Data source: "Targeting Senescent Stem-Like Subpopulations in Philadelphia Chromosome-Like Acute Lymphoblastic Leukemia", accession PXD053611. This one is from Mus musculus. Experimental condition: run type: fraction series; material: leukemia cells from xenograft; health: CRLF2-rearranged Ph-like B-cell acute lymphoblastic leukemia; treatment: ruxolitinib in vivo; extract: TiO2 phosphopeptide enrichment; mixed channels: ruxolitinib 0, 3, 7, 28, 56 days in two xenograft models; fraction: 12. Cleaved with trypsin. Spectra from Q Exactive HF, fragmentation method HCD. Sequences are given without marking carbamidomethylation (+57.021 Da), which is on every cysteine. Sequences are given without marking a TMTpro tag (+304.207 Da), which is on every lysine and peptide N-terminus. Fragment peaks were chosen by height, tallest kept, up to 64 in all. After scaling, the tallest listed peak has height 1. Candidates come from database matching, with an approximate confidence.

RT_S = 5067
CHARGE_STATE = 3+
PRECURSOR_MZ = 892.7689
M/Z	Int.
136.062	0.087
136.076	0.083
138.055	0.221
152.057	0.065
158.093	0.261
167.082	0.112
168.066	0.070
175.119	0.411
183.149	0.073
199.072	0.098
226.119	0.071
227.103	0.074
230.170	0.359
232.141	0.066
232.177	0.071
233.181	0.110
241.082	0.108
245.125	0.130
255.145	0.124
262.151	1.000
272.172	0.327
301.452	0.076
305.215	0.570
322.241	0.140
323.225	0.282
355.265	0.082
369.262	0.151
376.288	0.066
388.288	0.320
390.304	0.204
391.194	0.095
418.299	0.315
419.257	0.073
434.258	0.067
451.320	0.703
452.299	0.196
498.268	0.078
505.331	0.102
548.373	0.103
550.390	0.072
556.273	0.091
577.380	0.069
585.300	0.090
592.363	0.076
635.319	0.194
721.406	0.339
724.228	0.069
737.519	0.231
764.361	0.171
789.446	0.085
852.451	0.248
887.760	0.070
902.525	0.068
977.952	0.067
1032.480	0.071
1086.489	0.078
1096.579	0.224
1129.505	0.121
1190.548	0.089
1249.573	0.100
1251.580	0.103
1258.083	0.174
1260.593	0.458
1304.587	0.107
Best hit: LSSEMNTSTVNSAREELMESR at M+1
Confidence in the match: very likely
Other candidates: none found
Mods: only the fixed ones
Chemical formula: C101[13C]7H184N30[15N]2O42S2
Theoretical neutral mass: 2674.2863 Da
Explained intensity: 42%
Bond coverage: 10 of 20
Source protein: Lamin-B1 (Lmnb1, P14733)
Organism: Mus musculus
Observed mass: 2675.285 Da (M+1 peak)
Ions assigned: 158.093 y1-NH3 | 175.119 y1 | 245.125 y2-NH3 | 262.151 y2 | 305.215 cleaved tag | 390.304 a1 | 391.194 y3 | 418.299 b1 | 505.331 b2 | 592.363 b3 | 635.319 y5 | 721.406 b4 | 764.361 y6 | 852.451 b5 | 977.952 y17²⁺ | 1032.480 y8-NH3 | 1129.505 y20²⁺ | 1190.548 y10-NH3 | 1304.587 y11-NH3